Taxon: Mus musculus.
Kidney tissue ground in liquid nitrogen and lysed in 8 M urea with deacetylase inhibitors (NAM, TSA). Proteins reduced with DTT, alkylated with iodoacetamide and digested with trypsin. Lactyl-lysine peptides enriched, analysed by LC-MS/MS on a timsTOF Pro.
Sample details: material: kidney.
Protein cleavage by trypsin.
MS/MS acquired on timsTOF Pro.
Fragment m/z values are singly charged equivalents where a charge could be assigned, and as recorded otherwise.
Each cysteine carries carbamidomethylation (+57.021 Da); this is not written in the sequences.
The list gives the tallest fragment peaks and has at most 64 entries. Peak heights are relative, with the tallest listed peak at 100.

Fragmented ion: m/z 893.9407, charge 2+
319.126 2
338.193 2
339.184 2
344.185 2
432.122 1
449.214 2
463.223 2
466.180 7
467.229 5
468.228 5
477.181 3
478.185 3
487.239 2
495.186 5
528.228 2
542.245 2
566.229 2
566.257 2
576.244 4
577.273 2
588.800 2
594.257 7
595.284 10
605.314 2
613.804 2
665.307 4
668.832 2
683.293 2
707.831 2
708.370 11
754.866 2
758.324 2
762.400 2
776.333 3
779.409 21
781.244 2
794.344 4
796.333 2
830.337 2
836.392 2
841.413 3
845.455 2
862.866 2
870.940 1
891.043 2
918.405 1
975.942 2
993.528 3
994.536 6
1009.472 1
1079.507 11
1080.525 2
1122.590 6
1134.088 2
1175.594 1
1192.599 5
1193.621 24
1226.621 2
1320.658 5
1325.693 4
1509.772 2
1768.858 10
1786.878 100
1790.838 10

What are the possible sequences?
{"FMDTVAEK(+86.04)ALQEYR": "very likely"}

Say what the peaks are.
449.214: y3-H2O, 467.229: y3, 477.181: b4-H2O, 495.186: b4, 576.244: b5-H2O, 577.273: y4-H2O, 588.800: y9-NH3^2, 594.257: b5, 595.284: y4, 665.307: b6, 708.370: y5, 776.333: b7-H2O, 779.409: y6, 794.344: b7, 993.528: y7, 1079.507: b9, 1122.590: y8, 1175.594: y9-H2O, 1192.599: b10, 1193.621: y9, 1320.658: b11, 1786.878: parent

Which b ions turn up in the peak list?
b4, b5, b6, b7, b9, b10 and b11.

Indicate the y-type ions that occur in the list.
y3, y4, y5, y6, y7, y8 and y9.